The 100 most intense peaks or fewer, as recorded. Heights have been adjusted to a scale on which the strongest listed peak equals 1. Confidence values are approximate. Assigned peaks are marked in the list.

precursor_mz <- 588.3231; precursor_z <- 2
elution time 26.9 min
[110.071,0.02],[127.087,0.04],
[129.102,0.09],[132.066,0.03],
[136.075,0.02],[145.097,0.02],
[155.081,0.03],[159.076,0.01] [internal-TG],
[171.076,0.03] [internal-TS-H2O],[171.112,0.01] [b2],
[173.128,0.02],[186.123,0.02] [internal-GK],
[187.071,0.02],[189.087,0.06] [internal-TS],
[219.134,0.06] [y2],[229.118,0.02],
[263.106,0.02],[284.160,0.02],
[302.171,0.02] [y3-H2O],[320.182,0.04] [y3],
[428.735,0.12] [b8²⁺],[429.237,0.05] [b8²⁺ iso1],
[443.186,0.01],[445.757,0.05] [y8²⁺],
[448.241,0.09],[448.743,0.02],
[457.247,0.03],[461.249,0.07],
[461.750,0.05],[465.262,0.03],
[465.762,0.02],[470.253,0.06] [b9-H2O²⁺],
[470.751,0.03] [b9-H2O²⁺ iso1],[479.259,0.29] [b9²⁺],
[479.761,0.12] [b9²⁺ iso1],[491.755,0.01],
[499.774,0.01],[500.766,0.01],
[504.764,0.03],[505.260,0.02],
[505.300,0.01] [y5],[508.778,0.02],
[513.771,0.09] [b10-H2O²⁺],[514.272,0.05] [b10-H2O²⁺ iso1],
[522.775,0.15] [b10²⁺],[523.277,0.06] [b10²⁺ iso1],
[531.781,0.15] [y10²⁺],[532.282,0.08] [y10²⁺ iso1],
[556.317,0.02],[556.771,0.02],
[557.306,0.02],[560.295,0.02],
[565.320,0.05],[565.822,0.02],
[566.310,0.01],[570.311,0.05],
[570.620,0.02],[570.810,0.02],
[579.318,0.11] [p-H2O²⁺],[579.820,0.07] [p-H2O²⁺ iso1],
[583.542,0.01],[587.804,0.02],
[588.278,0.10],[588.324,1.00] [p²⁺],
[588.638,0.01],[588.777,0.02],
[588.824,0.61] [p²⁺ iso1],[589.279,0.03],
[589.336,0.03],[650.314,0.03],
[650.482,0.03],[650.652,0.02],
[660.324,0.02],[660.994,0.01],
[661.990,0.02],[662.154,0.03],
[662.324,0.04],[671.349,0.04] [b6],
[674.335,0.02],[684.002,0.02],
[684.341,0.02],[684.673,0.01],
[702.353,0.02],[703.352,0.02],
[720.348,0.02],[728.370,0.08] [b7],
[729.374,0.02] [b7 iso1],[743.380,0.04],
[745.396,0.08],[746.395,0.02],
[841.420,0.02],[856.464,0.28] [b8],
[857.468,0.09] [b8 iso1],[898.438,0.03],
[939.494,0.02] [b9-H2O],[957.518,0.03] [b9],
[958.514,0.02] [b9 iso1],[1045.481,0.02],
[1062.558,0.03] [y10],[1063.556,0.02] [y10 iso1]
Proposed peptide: IGDRQTGKTSI
Reliability: confident, 99%
PTMs: none
Calculated mass: 1174.6306 Da
Share of listed intensity explained: 69%
Bonds covered: 8 of 10
Protein: ATP synthase F(1) complex subunit alpha, mitochondrial (ATP5F1A, P25705)
Species: Homo sapiens
Neutral mass: 1174.632 Da
Order taken from the database: R4-T6

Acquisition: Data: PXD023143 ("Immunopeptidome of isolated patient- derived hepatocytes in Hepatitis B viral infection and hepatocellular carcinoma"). The sample was prepared from Homo sapiens. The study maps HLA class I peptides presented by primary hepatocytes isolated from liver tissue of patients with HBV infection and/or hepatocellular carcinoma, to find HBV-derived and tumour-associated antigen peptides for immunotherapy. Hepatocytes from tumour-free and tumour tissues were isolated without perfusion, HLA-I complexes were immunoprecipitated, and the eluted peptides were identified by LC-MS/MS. HLA-I immunoprecipitation from isolated hepatocytes; peptides eluted with 0.15% TFA, 10 kDa filtered, C18/HLB desalted; nanoLC (50 cm C18, 2 h gradient) on Orbitrap Fusion Lumos, positive mode, DDA with HCD fragmentation. Experimental condition: extract: HLA-I bound peptides (immunoprecipitation). Prep note: protease digestion skipped. Which instrument and fragmentation? Orbitrap Fusion Lumos and HCD.